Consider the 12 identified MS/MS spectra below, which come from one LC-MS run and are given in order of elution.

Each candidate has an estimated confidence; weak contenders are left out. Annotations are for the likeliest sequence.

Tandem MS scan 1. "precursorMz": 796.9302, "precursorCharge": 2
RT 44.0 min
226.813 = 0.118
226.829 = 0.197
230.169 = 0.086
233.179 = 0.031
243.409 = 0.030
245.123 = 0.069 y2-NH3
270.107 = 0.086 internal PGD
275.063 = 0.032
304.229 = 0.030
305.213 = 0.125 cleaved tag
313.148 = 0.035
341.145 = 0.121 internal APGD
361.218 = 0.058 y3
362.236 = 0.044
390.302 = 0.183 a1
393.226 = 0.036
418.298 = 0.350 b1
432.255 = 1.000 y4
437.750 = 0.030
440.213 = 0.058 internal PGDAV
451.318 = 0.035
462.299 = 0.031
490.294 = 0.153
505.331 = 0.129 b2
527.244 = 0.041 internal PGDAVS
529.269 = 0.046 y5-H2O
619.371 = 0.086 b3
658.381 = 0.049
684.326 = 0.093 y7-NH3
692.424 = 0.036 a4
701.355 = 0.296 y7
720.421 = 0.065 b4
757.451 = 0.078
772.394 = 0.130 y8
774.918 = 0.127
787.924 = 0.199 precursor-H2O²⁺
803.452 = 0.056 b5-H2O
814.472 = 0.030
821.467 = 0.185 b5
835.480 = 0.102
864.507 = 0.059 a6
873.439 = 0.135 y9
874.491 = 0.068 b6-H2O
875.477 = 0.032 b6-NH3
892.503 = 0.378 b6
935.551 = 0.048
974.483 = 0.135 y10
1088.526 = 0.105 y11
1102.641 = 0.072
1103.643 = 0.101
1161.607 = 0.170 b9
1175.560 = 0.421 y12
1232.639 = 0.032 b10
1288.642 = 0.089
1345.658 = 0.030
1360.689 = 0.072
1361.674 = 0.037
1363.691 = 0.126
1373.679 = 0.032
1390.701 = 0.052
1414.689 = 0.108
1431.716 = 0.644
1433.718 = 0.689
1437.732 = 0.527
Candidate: (tmtpro)-LSNTTAPGDAVSR, 99%
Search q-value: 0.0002
Species: Bdellovibrio bacteriovorus
Probably mixed in: (tmtpro)-GQPAVGPETK(tmtpro), 2+, precursor 796.47. Ions: y1 451.32, b2 490.29, b4 658.38, b5 757.45, b6 814.47, y5 835.48, y8 1102.64

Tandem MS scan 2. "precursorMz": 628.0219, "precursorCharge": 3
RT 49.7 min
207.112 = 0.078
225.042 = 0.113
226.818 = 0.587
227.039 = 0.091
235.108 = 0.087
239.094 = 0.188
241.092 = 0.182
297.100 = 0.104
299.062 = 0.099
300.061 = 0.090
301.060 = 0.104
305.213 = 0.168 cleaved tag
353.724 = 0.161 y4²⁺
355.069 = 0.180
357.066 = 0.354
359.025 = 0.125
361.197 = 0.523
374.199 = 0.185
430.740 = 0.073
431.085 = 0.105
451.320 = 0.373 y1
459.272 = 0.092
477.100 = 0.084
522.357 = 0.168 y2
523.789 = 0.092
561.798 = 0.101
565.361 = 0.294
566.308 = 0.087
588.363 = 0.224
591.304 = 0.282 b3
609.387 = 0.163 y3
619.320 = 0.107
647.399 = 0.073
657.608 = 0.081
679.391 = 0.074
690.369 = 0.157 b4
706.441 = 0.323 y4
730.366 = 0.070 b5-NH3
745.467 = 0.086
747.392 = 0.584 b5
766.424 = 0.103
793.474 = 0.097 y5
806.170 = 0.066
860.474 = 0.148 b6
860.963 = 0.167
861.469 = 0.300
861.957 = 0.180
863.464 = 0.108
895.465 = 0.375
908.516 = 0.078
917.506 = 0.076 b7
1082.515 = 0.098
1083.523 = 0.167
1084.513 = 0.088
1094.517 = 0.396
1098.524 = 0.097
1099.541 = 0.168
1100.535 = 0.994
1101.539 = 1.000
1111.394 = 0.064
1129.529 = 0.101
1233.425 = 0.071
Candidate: (tmtpro)-DGNVGIGATSPSAK(tmtpro), 99%
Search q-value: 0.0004
Species: Bdellovibrio bacteriovorus

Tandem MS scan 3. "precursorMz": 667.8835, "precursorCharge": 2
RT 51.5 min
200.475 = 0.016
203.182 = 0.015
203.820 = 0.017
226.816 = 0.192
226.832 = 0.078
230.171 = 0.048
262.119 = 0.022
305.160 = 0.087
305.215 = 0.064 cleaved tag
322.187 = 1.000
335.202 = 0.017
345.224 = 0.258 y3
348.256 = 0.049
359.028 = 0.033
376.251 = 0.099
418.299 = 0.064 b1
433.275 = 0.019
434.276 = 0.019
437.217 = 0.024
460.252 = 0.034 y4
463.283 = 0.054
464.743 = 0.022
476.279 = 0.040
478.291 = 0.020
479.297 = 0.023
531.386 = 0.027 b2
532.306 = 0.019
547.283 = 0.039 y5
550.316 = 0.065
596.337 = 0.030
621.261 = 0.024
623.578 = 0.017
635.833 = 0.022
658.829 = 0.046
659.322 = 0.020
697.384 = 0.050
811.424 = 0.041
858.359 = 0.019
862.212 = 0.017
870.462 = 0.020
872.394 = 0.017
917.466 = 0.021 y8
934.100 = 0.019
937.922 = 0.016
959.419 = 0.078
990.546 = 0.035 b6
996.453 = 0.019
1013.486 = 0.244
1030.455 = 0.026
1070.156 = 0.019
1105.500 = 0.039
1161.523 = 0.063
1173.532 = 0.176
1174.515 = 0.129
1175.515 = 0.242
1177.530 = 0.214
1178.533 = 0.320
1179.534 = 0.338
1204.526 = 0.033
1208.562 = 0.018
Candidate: (tmtpro)-LIQESDAVR, 90%
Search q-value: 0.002
Species: Bdellovibrio bacteriovorus
Probably mixed in: (tmtpro)-ASSFNSDFR, 2+, precursor 667.84. Ions: y2 322.19, y3 437.22, b2 463.28, b3 550.32, b4 697.38, b5 811.42, y7 872.39, y8 959.42, b7 1013.49

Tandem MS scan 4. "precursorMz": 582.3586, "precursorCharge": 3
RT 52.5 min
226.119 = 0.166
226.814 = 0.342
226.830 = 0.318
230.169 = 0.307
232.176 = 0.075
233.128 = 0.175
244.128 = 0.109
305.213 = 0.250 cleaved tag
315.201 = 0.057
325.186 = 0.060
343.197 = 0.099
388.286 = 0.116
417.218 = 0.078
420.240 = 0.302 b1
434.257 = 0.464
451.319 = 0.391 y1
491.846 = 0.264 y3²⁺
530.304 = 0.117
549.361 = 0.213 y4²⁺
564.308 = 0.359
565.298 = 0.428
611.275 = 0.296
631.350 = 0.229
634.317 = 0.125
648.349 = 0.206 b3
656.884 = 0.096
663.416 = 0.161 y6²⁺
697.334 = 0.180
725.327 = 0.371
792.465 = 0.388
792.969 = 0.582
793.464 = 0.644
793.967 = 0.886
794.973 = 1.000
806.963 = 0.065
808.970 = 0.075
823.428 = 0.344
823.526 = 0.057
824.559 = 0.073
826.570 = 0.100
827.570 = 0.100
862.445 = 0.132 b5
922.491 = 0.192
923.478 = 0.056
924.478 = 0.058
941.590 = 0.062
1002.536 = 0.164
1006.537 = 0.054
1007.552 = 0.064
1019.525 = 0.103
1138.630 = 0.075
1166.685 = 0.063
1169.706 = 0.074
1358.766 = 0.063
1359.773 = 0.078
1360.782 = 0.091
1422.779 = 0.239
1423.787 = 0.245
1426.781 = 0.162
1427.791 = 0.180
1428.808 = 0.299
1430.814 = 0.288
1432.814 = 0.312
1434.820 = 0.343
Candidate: (tmtpro)-DLDDVK(tmtpro)K(tmtpro), 90%
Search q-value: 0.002
Species: Bdellovibrio bacteriovorus

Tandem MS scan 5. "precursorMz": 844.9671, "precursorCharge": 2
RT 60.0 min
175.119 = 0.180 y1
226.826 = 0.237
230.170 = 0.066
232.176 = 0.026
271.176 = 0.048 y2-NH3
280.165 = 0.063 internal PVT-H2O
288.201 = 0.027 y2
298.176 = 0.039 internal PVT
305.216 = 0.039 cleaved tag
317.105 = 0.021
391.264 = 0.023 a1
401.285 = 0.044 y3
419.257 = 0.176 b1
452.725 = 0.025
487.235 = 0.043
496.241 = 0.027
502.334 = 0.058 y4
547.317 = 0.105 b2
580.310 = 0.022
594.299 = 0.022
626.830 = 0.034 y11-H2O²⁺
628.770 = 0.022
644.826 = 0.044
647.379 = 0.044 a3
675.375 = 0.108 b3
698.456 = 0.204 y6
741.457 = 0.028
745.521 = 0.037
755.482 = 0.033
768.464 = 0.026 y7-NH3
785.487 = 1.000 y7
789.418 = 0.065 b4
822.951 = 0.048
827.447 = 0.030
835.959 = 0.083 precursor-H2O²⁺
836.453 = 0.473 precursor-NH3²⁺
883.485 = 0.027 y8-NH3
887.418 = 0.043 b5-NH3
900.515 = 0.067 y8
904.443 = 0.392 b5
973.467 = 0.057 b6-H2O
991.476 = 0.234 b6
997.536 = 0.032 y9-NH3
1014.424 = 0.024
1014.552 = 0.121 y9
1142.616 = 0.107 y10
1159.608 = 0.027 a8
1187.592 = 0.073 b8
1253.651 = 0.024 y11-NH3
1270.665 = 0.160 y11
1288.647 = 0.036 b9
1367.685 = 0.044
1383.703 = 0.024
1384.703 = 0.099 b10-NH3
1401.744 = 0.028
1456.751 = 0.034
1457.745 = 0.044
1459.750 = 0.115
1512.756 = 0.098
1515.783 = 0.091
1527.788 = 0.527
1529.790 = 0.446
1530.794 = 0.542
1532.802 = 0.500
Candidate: (tmtpro)-NQQNDSPVTLLR, 99%
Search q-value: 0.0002
Species: Bdellovibrio bacteriovorus

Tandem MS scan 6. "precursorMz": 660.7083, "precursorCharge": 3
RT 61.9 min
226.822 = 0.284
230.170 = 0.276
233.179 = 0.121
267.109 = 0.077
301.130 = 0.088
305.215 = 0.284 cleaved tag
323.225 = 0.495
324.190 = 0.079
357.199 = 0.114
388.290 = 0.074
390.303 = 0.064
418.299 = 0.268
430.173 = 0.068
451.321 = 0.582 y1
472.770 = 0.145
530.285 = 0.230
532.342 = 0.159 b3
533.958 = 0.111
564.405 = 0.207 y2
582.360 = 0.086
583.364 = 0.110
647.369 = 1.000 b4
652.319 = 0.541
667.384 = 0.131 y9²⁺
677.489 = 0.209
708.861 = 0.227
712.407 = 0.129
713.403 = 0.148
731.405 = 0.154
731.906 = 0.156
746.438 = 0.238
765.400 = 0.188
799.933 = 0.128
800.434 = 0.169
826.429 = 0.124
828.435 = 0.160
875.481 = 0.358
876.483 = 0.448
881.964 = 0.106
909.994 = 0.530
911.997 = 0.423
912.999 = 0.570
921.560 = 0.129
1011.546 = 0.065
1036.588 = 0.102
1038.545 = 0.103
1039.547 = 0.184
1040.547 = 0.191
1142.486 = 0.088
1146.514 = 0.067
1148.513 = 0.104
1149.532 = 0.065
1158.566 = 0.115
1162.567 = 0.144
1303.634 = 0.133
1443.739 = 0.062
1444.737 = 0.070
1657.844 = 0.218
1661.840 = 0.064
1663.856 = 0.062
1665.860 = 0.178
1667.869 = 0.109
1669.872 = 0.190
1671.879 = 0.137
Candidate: (tmtpro)-VGADFVMSFGTIK(tmtpro), 90%
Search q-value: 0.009
Species: Bdellovibrio bacteriovorus

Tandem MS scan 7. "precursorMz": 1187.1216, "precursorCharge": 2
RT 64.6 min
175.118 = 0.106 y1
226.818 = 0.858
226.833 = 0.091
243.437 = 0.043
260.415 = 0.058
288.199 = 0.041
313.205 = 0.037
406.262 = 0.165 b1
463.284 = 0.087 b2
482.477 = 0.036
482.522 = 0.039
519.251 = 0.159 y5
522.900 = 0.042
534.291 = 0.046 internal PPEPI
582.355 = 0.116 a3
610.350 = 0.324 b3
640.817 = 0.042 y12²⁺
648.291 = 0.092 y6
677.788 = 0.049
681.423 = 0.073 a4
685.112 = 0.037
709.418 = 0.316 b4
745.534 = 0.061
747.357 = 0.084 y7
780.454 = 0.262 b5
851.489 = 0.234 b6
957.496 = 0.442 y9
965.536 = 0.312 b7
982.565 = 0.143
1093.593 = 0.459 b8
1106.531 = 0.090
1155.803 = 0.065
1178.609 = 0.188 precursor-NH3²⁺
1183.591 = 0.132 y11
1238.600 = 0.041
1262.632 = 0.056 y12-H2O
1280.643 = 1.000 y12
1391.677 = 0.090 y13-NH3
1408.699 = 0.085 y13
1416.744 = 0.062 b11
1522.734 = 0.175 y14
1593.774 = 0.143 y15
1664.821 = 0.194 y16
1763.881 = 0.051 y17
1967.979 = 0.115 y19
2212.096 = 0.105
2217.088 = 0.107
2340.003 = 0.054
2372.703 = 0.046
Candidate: (tmtpro)-TGFVAANQPPEPIVETGADR, 99%
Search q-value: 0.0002
Species: Bdellovibrio bacteriovorus

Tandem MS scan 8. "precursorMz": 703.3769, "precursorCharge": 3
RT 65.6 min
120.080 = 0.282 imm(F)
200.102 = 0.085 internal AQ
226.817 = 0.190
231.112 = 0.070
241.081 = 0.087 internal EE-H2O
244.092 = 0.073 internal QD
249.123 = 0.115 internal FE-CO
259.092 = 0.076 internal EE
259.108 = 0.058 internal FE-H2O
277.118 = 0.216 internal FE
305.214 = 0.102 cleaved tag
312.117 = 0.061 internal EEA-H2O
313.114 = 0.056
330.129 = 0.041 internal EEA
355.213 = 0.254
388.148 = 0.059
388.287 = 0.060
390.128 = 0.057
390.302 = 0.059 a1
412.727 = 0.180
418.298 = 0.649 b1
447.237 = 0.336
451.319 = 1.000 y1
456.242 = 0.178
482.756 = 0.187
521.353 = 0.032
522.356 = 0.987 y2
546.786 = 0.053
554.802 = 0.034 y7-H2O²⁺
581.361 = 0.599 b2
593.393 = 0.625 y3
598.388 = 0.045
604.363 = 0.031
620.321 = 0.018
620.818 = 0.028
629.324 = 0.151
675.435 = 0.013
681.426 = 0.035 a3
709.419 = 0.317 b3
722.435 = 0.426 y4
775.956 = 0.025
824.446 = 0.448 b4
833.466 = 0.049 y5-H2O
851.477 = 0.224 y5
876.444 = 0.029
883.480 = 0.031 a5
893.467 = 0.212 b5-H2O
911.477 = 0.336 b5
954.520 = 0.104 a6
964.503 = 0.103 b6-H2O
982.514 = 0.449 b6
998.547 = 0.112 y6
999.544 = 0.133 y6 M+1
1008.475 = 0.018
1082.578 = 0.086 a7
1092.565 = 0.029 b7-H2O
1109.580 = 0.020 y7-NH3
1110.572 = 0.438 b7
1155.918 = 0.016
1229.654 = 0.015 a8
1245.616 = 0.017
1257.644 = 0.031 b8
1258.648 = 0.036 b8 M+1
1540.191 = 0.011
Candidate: (tmtpro)-LYQDSAQFEEAAK(tmtpro), 99%
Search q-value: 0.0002
Species: Bdellovibrio bacteriovorus

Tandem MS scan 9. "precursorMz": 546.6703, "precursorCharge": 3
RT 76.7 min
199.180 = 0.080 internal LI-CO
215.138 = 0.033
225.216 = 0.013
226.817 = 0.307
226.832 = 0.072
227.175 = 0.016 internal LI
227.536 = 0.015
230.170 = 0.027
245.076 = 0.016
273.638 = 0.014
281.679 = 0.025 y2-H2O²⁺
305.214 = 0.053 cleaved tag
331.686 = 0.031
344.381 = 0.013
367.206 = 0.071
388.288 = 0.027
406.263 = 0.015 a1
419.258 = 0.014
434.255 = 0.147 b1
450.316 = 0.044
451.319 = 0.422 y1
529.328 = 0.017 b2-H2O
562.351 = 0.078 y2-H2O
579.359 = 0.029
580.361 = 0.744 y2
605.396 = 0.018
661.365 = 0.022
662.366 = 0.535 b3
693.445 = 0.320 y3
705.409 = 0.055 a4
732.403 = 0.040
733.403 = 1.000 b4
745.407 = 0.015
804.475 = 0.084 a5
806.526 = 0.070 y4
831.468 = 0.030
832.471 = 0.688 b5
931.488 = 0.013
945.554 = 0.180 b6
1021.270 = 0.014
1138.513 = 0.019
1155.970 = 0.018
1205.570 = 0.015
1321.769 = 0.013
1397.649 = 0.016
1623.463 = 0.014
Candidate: (tmtpro)-EIDAVLIEK(tmtpro), 99%
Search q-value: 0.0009
Species: Bdellovibrio bacteriovorus

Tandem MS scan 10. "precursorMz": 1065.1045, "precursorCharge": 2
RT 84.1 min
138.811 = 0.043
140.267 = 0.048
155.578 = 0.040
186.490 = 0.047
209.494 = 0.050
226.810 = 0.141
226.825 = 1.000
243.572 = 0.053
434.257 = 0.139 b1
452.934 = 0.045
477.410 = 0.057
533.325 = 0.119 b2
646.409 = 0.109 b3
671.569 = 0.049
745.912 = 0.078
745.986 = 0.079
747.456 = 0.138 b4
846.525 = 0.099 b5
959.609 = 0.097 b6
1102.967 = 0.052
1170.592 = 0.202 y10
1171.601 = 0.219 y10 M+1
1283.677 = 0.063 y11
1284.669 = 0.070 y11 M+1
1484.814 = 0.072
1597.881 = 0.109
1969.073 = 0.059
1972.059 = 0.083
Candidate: (tmtpro)-EVLTVLPPEETESLIR, 90%
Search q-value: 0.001
Species: Bdellovibrio bacteriovorus

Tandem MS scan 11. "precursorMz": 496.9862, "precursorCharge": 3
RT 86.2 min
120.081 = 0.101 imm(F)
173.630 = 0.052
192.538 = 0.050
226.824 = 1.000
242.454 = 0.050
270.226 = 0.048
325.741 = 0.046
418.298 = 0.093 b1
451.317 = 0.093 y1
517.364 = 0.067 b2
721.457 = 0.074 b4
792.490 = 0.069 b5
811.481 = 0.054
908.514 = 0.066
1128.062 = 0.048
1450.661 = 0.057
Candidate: (tmtpro)-IVFGAFVK(tmtpro), 99%
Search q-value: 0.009
Species: Bdellovibrio bacteriovorus

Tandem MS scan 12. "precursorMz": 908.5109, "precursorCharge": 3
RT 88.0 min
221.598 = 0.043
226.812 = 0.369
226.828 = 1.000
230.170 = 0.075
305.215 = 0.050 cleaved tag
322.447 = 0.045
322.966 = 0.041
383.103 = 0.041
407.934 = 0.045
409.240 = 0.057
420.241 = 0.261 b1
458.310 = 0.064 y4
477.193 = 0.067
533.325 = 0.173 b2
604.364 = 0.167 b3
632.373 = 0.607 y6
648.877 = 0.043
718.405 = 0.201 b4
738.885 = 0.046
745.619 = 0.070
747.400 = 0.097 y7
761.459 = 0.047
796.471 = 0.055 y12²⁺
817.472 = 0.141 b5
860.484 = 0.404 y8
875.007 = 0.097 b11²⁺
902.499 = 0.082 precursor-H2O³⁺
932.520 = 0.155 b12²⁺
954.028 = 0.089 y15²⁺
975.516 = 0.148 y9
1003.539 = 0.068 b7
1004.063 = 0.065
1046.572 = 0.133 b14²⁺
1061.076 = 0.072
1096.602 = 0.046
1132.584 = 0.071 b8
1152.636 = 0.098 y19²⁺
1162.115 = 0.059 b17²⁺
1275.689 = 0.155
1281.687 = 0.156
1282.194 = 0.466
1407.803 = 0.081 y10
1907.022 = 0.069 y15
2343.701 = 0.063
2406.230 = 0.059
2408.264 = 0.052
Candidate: (tmtpro)-DIANVGEEALK(tmtpro)DLDSSGIIR, 99%
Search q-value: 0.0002
Species: Bdellovibrio bacteriovorus

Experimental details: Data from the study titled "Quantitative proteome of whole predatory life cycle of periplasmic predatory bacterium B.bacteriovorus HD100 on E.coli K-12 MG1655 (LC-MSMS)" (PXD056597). The sample derives from Bdellovibrio bacteriovorus HD100. Sample conditions: strain: HD100 and K-12 MG1655; material: cell pellet; genotype: wild type; medium: Ca/HEPES buffer. Protease used: trypsin. The peptides were measured on Orbitrap Fusion Lumos.